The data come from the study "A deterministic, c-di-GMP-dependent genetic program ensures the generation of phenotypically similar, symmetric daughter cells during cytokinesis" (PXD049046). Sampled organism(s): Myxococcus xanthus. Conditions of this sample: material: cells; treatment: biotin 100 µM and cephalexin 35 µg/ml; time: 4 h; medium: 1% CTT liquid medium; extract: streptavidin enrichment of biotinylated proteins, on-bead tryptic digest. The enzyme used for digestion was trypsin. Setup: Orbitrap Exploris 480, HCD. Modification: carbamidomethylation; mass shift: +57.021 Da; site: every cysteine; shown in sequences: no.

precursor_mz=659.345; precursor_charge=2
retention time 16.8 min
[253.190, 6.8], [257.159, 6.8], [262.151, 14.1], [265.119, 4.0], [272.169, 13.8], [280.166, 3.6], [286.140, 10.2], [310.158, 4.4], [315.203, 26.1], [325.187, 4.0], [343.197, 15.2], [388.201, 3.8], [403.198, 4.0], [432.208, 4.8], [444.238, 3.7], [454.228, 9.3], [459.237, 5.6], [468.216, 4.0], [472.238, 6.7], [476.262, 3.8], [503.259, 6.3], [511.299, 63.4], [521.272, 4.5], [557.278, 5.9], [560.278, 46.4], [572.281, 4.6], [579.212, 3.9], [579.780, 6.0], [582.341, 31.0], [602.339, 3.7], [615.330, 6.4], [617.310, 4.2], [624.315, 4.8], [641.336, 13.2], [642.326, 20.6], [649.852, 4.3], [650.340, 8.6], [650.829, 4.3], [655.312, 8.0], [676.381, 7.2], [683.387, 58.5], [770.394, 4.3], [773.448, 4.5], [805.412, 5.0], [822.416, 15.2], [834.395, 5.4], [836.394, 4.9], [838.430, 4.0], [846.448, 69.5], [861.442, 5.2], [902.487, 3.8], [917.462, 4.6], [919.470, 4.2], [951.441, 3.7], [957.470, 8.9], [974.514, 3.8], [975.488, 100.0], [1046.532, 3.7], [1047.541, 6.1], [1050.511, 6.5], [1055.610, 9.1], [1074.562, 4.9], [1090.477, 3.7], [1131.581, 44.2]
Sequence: SVGVEYTAPAAPR (0.99)
PTMs: none | Formula: C58H92N16O19 | Calculated mass: 1316.6725 Da | Matched intensity: 62% | Source protein: Biotin carboxyl carrier protein of acetyl-CoA carboxylase (accB, A0A7Y4IGU8) | Protein positions: 84-96
Fragment annotation: b10 975.488, y8 846.448, y5 511.299, y7 683.387, y11 1131.581, y6 582.341, a4 315.203, b4 343.197, y2 272.169, GVE internal 286.140, b5-H2O 454.228, b10-H2O 957.470, p-H2O^2 650.340, b5 472.238, y11-H2O^2 557.278, y10 1074.562, p-NH3^2 650.829, YT internal 265.119, b4-H2O 325.187, b11 1046.532